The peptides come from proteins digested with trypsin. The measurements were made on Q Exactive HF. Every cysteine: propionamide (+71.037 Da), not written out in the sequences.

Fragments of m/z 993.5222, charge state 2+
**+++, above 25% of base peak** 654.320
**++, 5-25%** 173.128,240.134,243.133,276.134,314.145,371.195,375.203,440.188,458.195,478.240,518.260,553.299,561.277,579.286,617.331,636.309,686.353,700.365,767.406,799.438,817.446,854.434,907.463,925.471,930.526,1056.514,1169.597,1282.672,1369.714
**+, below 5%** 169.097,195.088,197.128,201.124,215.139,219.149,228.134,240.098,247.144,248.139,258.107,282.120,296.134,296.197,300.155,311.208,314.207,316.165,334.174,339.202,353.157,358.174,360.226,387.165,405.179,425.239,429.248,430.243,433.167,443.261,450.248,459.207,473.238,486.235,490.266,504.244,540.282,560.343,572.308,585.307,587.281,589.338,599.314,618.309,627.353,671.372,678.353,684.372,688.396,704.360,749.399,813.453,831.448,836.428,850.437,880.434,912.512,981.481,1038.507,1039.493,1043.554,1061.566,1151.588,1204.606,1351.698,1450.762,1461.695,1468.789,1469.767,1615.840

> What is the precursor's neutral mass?
Applying (m/z − 1.00728) × 2 yields 1985.030 Da.

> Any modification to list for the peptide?
No modifications to list.

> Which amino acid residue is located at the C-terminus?
G = glycine.

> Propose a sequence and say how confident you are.
#1 LEQFVSLLMASIPVSGHTG 99%

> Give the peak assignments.
314.15 y_3 | 458.20 y_5 | 654.32 y_7 | 767.41 y_8 | 854.43 y_9 | 925.47 y_10 | 1056.51 y_11 | 1169.60 y_12 | 585.31 y_12++ | 1282.67 y_13 | 1369.71 y_14 | 1468.79 y_15 | 1615.84 y_16 | 243.13 b_2 | 371.20 b_3 | 518.26 b_4 | 617.33 b_5 | 704.36 b_6 | 817.45 b_7 | 930.53 b_8 | 1061.57 b_9 | 296.13 y_3-H2O | 353.16 y_4-H2O | 440.19 y_5-H2O | 636.31 y_7-H2O | 749.40 y_8-H2O | 836.43 y_9-H2O | 907.46 y_10-H2O | 1038.51 y_11-H2O | 1151.59 y_12-H2O | 1351.70 y_14-H2O | 1450.76 y_15-H2O | 599.31 b_5-H2O | 686.35 b_6-H2O | 799.44 b_7-H2O | 912.51 b_8-H2O | 1043.55 b_9-H2O | 215.14 a_2 | 490.27 a_4 | 173.13 int SL-CO | 195.09 int GH | 197.13 int PV | 201.12 int SL | 219.15 int FV-CO | 240.10 int EQ-H2O | 247.14 int FV | 248.14 int QF-CO | 258.11 int EQ | 276.13 int QF | 282.12 int SGH | 296.20 int SLL-H2O | 314.21 int SLL | 316.17 int FVS-H2O | 334.17 int FVS | 375.20 int QFV | 387.17 int EQF-H2O | 405.18 int EQF | 478.24 int PVSGH | 504.24 int EQFV | 579.29 int PVSGHT

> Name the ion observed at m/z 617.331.
m/z 617.331 is assigned as b_5, that is, the first 5 residues (LEQFV), charge 1+.